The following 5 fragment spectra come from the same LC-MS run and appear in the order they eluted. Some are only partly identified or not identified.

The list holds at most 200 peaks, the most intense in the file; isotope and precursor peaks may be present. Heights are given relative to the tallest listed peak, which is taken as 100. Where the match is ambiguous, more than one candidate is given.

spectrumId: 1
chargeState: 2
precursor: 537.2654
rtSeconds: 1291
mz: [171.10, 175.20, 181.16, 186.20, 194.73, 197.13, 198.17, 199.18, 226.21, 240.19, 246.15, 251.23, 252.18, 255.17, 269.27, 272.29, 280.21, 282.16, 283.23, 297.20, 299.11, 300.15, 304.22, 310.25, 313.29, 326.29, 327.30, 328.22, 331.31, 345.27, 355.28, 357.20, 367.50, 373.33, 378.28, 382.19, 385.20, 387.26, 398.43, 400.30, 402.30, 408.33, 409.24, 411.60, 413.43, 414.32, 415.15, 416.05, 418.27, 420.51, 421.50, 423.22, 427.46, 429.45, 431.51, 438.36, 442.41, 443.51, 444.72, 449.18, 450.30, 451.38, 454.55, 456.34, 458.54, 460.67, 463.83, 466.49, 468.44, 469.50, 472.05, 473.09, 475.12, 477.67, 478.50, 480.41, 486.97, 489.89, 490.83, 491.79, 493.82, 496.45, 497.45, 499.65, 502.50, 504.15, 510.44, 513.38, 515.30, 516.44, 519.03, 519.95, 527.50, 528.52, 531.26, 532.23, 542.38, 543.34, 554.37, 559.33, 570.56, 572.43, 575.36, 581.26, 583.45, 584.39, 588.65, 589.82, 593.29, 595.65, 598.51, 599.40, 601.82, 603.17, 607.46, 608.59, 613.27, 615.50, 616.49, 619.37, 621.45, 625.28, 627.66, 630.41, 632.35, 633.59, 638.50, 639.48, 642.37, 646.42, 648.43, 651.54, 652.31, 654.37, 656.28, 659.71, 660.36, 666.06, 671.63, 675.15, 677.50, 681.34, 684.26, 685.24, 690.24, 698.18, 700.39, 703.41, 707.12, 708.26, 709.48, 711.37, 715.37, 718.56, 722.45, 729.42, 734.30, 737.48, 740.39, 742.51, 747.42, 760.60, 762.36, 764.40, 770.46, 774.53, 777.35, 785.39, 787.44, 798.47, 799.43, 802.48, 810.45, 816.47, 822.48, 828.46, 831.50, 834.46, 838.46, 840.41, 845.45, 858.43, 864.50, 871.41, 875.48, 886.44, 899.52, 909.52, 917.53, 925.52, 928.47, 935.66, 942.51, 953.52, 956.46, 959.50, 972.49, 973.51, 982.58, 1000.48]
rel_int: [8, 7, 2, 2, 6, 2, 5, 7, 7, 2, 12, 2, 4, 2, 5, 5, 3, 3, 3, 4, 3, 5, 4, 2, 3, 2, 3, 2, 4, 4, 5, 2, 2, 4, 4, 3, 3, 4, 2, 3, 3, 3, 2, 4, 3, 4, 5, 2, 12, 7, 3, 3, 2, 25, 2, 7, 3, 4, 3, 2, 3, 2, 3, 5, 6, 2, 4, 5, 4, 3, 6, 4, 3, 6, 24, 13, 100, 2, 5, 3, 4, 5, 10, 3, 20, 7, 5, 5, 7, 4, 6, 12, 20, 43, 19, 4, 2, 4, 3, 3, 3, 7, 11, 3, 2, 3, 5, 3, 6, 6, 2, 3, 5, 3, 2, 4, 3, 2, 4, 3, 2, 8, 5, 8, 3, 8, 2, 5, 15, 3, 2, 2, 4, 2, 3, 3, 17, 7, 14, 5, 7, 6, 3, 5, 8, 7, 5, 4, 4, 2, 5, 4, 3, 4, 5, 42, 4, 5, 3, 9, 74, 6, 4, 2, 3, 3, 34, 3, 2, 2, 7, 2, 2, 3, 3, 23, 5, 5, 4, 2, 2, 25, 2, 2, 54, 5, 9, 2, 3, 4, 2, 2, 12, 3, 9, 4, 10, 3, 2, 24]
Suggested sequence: TPQSEINER (fairly confident, 95%)
What each peak is:
a(2)+	171.10
y(1)+	175.20
b(2)-H2O+	181.16
b(2)+	199.18
y(2)+	304.22
b(3)-NH3+	310.25
b(3)+	327.30
b(4)+	414.32
y(3)+	418.27
y(7)-H2O++	429.45
y(8)++	486.97
precursor-H2O++	528.52
y(4)+	531.26
y(4)+ M+1	532.23
b(5)+	543.34
y(5)-H2O+	642.37
y(5)+	660.36
y(6)-H2O+	729.42
y(6)+	747.42
b(7)+	770.46
y(7)-NH3+	858.43
y(7)+	875.48
b(8)+	899.52
y(8)+	972.49
y(8)+ M+1	973.51

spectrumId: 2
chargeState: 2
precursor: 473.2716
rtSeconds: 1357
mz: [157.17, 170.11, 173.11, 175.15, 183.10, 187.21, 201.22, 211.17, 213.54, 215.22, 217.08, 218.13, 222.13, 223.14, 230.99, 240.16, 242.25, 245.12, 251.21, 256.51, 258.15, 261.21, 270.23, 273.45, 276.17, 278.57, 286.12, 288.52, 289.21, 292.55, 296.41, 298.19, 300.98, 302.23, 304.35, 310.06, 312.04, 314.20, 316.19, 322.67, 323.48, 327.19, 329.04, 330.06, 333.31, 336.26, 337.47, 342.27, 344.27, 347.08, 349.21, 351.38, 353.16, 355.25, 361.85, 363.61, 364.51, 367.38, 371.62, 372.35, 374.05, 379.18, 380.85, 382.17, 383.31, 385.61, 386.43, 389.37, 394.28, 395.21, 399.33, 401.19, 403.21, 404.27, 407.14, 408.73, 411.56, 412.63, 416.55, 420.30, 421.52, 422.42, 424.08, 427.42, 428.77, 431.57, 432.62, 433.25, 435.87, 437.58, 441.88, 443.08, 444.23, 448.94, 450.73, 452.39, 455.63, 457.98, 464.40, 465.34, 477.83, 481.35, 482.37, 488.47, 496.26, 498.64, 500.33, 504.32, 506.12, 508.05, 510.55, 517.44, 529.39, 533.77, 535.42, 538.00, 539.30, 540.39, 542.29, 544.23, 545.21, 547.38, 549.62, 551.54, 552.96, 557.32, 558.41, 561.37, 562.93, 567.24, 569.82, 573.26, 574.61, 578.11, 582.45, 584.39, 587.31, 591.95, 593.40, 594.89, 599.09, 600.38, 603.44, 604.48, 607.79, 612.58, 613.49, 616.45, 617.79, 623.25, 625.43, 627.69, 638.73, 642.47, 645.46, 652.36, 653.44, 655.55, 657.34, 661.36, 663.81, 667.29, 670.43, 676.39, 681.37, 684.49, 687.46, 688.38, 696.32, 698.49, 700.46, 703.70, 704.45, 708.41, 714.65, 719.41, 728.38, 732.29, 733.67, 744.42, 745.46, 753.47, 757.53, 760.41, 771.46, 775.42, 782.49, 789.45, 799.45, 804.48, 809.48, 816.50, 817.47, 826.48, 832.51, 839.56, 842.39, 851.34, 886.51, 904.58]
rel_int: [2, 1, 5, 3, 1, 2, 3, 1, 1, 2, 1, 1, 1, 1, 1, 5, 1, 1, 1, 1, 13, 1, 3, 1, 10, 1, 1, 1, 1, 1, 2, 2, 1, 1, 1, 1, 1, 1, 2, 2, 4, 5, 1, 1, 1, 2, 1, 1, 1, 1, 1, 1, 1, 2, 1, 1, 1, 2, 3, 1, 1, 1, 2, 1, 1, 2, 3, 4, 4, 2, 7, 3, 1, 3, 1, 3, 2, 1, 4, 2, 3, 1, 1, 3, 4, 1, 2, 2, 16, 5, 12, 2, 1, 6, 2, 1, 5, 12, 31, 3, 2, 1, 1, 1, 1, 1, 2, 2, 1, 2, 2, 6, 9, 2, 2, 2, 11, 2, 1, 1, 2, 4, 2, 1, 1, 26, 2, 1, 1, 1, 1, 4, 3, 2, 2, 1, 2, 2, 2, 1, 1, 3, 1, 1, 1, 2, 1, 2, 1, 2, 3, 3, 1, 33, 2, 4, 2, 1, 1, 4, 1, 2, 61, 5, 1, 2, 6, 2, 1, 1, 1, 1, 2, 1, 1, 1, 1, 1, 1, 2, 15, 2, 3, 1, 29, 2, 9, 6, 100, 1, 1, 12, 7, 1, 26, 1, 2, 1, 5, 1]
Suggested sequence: RLEASLEK (fairly confident, 90%)
What each peak is:
y(2)-H2O+	258.15
b(2)+	270.23
y(2)+	276.17
y(3)+	389.37
b(3)+	399.33
precursor-H2O++	464.40
y(5)-H2O+ or a(5)+	529.39
b(5)-H2O+	539.30
b(5)-H2O+ M+1	540.39
y(5)+	547.38
b(5)+	557.32
b(5)+ M+1	558.41
b(6)-H2O+	652.36
b(6)+	670.43
y(6)+	676.39
y(7)-H2O+ or a(7)+	771.46
b(7)-NH3+	782.49
y(7)+	789.45
b(7)+	799.45

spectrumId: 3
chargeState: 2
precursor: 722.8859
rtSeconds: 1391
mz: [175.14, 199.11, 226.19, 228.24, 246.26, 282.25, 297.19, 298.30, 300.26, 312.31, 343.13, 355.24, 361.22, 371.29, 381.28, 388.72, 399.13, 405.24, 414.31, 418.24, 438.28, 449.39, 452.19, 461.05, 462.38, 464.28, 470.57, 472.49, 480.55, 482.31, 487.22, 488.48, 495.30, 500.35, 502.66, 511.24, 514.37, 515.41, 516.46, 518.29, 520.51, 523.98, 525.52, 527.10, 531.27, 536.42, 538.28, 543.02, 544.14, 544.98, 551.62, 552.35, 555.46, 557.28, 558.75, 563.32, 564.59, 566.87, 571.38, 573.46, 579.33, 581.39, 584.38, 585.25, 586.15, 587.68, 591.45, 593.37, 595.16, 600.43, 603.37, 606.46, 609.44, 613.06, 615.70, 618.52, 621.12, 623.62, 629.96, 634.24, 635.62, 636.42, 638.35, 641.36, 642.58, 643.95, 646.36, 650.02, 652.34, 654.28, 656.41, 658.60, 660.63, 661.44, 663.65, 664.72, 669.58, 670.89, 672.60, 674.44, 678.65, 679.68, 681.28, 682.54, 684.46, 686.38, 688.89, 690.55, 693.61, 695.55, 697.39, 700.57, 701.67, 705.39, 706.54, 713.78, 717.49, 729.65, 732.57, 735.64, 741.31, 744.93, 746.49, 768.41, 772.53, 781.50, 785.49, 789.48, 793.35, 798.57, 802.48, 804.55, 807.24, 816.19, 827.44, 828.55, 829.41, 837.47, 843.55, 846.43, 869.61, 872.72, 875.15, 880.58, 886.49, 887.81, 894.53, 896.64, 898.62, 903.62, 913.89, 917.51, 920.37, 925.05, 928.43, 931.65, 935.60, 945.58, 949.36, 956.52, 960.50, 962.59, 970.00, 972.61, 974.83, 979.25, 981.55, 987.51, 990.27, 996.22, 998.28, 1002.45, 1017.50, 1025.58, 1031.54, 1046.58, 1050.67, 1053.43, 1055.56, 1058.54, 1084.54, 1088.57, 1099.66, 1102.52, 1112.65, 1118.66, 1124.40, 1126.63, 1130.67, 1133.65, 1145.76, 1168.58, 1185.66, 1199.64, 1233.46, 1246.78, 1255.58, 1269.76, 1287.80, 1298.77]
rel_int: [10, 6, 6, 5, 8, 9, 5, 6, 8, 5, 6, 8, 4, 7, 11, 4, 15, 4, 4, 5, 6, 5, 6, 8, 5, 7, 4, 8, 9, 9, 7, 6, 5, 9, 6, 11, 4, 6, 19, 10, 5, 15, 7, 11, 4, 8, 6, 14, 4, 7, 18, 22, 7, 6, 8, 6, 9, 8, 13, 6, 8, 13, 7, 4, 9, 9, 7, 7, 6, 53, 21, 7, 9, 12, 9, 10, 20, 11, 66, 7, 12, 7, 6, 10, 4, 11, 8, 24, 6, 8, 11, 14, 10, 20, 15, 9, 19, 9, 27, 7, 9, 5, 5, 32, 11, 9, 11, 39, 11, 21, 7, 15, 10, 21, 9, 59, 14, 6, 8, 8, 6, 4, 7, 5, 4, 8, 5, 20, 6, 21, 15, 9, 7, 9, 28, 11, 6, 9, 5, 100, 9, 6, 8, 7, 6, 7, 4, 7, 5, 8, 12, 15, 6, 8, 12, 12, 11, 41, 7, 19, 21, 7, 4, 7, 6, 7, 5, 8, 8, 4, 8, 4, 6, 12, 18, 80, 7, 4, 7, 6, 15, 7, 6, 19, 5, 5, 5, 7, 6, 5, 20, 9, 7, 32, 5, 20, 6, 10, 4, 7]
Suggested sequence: RIEELADEKDVK (leaning, 75%)
What each peak is:
y(2)+	246.26
y(3)+	361.22
a(3)+	371.29
b(3)-H2O+	381.28
b(3)+	399.13
a(4)+	500.35
b(4)-NH3+	511.24
y(9)++	523.98
b(10)++ or y(5)-H2O+	600.43
y(5)+	618.52
b(5)+	641.36
precursor-H2O++	713.78
y(7)+	804.55
b(7)+	827.44
b(7)+ M+1	828.55
y(8)+	917.51
b(8)+	956.52
y(9)+	1046.58
b(9)+	1084.54
b(10)+	1199.64
b(11)+	1298.77

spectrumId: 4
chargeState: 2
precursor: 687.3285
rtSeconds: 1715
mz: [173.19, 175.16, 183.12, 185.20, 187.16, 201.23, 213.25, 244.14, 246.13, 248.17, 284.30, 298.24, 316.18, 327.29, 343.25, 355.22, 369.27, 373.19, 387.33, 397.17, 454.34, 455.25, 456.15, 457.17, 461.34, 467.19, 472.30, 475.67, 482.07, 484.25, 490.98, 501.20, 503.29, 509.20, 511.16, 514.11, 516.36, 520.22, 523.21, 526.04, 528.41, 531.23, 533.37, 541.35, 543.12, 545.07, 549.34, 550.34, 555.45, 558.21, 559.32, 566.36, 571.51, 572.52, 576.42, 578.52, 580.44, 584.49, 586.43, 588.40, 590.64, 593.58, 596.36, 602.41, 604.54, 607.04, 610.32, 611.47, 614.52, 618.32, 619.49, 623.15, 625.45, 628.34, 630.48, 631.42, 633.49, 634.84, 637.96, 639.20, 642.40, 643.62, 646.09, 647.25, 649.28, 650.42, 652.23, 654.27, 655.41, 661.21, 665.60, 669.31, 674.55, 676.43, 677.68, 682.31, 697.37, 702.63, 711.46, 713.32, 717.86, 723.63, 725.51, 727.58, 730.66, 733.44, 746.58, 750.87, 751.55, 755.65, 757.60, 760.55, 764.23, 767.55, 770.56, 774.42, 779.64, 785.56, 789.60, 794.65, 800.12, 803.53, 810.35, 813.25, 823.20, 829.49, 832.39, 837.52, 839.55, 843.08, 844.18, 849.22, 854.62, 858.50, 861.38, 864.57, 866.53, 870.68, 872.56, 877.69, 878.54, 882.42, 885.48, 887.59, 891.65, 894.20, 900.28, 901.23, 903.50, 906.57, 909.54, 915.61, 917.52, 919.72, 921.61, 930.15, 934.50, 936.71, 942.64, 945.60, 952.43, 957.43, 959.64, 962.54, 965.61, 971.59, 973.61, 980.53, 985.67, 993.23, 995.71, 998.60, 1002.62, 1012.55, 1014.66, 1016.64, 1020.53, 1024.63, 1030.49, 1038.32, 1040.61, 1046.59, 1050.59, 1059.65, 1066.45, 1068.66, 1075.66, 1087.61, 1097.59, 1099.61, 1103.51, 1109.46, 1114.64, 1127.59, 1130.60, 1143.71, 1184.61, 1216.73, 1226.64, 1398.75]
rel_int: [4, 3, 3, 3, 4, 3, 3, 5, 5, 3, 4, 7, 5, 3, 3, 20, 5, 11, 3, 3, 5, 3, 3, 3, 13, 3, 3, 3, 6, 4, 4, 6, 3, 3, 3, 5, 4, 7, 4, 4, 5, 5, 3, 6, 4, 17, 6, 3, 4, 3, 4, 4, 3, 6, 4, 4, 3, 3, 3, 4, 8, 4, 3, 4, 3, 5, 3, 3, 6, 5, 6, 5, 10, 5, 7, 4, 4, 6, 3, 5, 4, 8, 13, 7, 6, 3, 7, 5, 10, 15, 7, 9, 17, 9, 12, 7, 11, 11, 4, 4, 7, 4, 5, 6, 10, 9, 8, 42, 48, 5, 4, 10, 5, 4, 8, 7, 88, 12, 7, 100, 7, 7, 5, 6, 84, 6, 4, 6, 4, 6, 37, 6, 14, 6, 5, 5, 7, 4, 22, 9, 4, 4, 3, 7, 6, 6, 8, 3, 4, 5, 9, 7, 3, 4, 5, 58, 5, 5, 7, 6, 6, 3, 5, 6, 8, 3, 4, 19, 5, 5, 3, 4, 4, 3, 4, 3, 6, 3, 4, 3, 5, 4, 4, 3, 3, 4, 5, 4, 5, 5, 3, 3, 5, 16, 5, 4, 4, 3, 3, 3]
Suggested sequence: unidentified

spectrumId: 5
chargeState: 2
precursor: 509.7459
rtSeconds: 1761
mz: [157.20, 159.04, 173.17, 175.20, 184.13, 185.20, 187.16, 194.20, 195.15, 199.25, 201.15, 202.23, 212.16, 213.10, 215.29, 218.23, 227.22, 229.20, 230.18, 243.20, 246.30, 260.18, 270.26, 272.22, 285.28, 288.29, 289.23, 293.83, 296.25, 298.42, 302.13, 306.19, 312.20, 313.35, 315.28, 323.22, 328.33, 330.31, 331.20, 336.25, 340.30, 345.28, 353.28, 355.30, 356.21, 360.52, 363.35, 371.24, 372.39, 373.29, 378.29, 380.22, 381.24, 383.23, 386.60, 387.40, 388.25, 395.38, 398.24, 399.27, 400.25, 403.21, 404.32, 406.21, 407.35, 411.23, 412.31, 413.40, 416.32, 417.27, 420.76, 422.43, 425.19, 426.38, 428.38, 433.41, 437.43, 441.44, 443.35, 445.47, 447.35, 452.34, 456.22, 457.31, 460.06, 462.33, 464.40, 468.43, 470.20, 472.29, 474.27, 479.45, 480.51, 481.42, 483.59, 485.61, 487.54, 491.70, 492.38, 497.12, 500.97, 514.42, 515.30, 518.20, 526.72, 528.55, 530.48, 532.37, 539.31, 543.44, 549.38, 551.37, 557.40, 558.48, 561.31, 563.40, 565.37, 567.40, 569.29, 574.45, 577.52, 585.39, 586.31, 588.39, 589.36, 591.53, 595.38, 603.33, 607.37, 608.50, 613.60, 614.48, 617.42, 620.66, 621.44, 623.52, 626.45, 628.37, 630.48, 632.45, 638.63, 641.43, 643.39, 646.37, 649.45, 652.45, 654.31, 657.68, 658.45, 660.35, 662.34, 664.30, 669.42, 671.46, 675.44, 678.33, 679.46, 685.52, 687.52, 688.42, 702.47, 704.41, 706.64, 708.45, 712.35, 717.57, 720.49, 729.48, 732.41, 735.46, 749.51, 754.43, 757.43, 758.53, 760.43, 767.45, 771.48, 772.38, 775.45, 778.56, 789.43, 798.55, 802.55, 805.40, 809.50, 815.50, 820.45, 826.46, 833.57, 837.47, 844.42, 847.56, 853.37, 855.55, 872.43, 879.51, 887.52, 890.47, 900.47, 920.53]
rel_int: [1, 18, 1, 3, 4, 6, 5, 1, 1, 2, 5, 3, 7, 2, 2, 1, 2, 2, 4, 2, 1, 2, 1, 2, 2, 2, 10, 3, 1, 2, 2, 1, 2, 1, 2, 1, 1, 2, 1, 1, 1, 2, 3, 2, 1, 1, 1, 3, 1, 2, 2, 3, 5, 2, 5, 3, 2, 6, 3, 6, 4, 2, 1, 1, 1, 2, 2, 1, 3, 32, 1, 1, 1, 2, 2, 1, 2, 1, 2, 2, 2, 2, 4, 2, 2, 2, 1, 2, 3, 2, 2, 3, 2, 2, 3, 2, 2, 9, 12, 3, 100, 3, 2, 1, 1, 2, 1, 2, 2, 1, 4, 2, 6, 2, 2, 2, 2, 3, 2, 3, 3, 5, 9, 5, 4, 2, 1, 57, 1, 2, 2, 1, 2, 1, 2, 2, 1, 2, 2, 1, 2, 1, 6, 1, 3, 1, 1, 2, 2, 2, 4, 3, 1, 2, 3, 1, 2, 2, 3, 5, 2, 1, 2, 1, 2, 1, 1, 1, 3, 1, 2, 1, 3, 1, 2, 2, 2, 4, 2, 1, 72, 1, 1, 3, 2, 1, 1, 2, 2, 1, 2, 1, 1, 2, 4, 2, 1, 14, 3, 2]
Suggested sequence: QTWWQNR (fairly confident, 95%)
What each peak is:
W immonium	159.04
y(1)+	175.20
b(2)-H2O+	212.16
b(2)+	230.18
y(2)-NH3+	272.22
y(2)+	289.23
b(3)-H2O+	398.24
b(3)+	416.32
y(3)+	417.27
precursor-H2O++	500.97
y(4)-NH3+	586.31
y(4)+	603.33
b(5)-H2O+	712.35
y(5)-NH3+	772.38
y(5)+	789.43
b(6)-H2O+	826.46
y(6)-H2O+	872.43
y(6)+	890.47

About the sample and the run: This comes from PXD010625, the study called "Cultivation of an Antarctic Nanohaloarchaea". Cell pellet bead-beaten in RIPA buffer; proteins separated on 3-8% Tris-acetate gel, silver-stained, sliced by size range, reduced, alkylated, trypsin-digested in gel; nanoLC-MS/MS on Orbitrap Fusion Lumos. Sample details: run type: fraction series; organism: Candidatus Nanohaloarchaeum antarcticus with Halorubrum lacusprofundi (enrichment co-culture); material: cells (whole cell protein extract); extract: SDS-PAGE gel slice, in-gel trypsin digest; fraction: gel slice below 52 kDa. Protein digestion was performed with trypsin. Instrument = Orbitrap Fusion Lumos. The fragment scans are low resolution (about ±0.5 m/z).